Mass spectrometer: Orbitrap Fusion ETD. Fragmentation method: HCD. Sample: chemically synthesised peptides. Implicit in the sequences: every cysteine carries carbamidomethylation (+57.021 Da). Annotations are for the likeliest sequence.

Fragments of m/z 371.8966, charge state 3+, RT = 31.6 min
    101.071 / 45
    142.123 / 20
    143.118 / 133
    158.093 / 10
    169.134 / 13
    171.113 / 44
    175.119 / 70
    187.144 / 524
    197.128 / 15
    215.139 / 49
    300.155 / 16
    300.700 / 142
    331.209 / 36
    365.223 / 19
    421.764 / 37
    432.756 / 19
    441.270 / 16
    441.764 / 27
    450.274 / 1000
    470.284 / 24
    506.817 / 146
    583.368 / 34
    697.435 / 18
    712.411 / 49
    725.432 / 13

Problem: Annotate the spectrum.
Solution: 175.119 -> y_1 +R; 331.209 -> y_3 +GV; 300.700 -> y_5(2+) +LR; 365.223 -> y_6(2+) +E; 421.764 -> y_7(2+) +L; 450.274 -> y_8(2+) +G; 506.817 -> y_9(2+) +L; 215.139 -> b_2 +TL; 470.284 -> b_9(2+); 158.093 -> y_1-NH3; 583.368 -> y_5-NH3; 712.411 -> y_6-NH3; 441.270 -> y_8-H2O(2+); 441.764 -> y_8-NH3(2+); 197.128 -> b_2-H2O; 187.144 -> a_2; 143.118 -> internal LG-CO; 171.113 -> internal LG; 300.155 -> internal GLE

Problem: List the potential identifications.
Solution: TLGLELRGVR - high, 99%